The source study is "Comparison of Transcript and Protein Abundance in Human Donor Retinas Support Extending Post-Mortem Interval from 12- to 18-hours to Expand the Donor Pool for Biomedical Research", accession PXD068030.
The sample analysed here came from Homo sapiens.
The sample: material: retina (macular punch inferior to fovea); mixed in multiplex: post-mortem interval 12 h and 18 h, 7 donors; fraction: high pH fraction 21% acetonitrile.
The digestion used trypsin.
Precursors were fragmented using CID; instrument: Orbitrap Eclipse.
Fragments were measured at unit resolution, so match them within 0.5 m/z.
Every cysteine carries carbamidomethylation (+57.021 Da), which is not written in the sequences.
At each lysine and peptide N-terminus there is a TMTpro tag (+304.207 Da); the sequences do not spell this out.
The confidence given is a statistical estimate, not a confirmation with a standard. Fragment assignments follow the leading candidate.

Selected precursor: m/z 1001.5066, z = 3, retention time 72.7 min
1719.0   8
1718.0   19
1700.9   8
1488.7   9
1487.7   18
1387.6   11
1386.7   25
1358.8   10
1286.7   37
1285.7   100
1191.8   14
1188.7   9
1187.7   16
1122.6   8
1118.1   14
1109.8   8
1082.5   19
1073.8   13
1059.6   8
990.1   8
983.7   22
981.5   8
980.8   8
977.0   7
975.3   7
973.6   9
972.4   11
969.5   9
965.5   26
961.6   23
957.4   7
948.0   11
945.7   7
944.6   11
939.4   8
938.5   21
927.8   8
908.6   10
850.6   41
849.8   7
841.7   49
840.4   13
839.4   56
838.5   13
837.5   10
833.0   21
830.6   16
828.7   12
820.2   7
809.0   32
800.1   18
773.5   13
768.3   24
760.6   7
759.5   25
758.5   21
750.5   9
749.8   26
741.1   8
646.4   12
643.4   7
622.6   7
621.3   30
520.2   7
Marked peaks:
520.2  y4
621.3  y5 +T
768.3  y6 +F
839.4  y7 +A
938.5  y8 +V
1285.7  y11 +PSY
643.4  y11^2
1386.7  y12 +T
1487.7  y13 +T
908.6  y16^2 +GNR[Deamidated]
972.4  y17^2 +Q
1122.6  y20^2 +AND
646.4  b3 +VEI
759.5  b4 +I
830.6  b5 +A
944.6  b6 +N
1059.6  b7 +D
1187.7  b8 +Q
1358.8  b10 +GN
758.5  b11^2 +R[Deamidated]
809.0  b12^2 +T
1718.0  b13 +T
1082.5  b17^2
1118.1  b18^2 +A
1191.8  b19^2 +F
800.1  b12-H2O^2
1700.9  b13-NH3
850.6  b13-H2O^2
1073.8  b17-H2O^2
760.6  b4 13C
840.4  y7 13C
939.4  y8 13C
945.7  b6 13C
1286.7  y11 13C
1387.6  y12 13C
1488.7  y13 13C
1719.0  b13 13C
Hits:
  VEIIANDQGNR[Deamidated]TTPSYVAFTDTER (confidence 0.65)
  VEILANDQGNR[Deamidated]TTPSYVAFTDTER (confidence 0.10)
  VEIIANDQGN[Deamidated]RTTPSYVAFTDTER (confidence 0.10)
Precursor neutral mass: 3001.498 Da